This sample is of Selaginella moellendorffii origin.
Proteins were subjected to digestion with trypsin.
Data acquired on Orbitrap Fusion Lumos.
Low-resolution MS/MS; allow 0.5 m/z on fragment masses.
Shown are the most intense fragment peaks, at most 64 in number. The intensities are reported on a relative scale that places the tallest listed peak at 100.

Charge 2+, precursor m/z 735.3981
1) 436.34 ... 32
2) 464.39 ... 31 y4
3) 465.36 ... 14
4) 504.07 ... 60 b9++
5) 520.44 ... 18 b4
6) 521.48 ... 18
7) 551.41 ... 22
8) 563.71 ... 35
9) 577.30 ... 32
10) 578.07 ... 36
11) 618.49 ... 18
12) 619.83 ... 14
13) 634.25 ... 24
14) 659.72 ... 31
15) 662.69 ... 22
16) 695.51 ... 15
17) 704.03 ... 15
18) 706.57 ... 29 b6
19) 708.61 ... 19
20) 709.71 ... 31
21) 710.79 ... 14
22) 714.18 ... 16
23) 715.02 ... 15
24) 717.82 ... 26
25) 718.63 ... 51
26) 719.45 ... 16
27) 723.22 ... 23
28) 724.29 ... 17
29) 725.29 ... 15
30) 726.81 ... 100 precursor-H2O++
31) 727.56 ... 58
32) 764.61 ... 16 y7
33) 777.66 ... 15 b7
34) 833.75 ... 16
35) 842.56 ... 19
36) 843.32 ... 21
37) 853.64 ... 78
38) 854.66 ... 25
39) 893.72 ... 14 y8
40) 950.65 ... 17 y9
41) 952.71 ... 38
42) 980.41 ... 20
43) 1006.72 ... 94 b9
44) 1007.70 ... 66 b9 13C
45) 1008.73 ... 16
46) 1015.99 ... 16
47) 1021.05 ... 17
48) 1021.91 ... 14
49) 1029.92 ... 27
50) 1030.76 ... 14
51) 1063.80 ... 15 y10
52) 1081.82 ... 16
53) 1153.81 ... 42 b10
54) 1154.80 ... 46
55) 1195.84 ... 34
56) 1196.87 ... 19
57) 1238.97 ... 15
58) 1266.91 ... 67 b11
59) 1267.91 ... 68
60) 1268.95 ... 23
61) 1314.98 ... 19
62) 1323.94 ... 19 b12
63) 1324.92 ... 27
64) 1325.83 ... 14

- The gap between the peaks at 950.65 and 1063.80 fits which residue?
  Observed difference: 113.15. Matching residue: leucine or isoleucine (L/I). Residue mass: 113.08.

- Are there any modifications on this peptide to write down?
  No.

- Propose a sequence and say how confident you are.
  RHILGEANDFIGK (99%)

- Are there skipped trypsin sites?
  1: after R1.

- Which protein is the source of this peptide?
  Triosephosphate isomerase (SELMODRAFT_447410, D8SZK9), residues 105 to 117; number of other genes with the same peptide: 1.